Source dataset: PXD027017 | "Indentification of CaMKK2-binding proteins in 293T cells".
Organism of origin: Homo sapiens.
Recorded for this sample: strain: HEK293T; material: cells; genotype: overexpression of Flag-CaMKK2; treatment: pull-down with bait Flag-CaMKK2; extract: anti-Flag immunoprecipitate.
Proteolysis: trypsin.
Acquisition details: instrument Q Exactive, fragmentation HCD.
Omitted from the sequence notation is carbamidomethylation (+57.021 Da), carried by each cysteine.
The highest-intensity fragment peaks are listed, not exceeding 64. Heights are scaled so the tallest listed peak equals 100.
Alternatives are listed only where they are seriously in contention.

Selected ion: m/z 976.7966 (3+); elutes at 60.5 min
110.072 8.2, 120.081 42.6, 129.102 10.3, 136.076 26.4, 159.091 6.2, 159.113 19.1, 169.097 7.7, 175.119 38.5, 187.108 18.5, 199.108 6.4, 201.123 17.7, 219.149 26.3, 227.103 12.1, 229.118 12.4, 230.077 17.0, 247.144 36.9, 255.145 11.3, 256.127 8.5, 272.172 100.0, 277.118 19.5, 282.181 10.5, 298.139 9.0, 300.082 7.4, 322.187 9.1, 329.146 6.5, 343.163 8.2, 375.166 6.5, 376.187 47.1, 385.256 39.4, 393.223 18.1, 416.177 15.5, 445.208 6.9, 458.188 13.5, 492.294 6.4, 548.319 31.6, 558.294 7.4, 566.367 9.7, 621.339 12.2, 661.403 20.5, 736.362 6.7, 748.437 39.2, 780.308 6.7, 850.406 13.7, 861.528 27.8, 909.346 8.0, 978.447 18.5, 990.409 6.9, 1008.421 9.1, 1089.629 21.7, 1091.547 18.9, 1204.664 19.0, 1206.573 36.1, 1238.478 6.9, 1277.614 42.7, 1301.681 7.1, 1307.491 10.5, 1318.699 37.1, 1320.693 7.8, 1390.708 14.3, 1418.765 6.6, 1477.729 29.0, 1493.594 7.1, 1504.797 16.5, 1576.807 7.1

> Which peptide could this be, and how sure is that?
YTQGTGGDEVDDSVSVNDIDLSLYIPR (confidence 0.99)

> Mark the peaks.
immonium Y 136.076
internal-SV-CO 159.113
internal-SV-H2O 169.097
y1+ 175.119
internal-SV 187.108
internal-LS 201.123
internal-EV 229.118
internal-ND 230.077
y2-NH3+ 255.145
y2+ 272.172
internal-VND 329.146
internal-NDI 343.163
b3-H2O+ 375.166
y3+ 385.256
internal-SVND 416.177
internal-NDID 458.188
y4+ 548.319
y5+ 661.403
y6+ 748.437
b8+ 780.308
y7+ 861.528
b10-H2O+ 990.409
b10+ 1008.421
y9+ 1089.629
y10+ 1204.664
b12+ 1238.478
y11-NH3+ 1301.681
b13-H2O+ 1307.491
y11+ 1318.699
b15-H2O+ 1493.594
y13+ 1504.797